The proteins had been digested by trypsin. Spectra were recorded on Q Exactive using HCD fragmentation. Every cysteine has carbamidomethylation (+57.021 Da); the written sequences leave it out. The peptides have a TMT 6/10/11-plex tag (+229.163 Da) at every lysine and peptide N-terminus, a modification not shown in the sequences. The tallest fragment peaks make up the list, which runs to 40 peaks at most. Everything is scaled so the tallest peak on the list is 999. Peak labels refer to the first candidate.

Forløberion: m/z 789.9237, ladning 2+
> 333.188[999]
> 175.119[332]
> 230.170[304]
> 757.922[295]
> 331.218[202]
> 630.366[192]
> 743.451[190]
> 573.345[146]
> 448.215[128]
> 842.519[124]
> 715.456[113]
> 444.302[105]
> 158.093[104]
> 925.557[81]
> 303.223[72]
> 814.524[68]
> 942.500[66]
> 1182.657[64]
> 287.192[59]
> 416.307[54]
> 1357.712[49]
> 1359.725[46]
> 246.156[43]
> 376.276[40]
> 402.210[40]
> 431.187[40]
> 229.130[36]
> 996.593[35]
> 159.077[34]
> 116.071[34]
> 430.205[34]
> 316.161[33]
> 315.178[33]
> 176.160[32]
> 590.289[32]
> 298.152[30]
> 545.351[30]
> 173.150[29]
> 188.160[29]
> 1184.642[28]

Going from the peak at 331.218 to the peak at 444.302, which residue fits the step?
The spacing of 113.084 matches leucine or isoleucine (L/I), whose residue mass is 113.084.

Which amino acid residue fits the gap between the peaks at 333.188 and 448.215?
They sit 115.027 apart, and that matches aspartate (D) (residue mass 115.027).

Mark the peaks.
175.12 y1 +R; 246.16 y2 +A; 333.19 y3 +S; 448.22 y4 +D; 590.29 y6 +AA; 331.22 b1 +T; 444.30 b2 +I; 573.35 b3 +E; 630.37 b4 +G; 743.45 b5 +I; 842.52 b6 +V; 158.09 y1-NH3; 229.13 y2-NH3; 315.18 y3-H2O; 316.16 y3-NH3; 430.21 y4-H2O; 431.19 y4-NH3; 942.50 y10-CH4SO; 925.56 b7-CH4SO; 996.59 b8-CH4SO; 1182.66 b10-CH4SO; 303.22 a1; 416.31 a2; 545.35 a3; 715.46 a5; 814.52 a6; 757.92 precursor-CH4SO²⁺; 159.08 internal SA; 230.17 intact tag

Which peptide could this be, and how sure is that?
{"TIEGIVM[Oxidation]AADSAR": "secure, 99%"}

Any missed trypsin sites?
No, none.

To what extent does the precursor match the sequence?
The calculated value is m/z 789.9216, and the resulting error is +2.7 ppm.

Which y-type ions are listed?
y1, y2, y3, y4 and y6.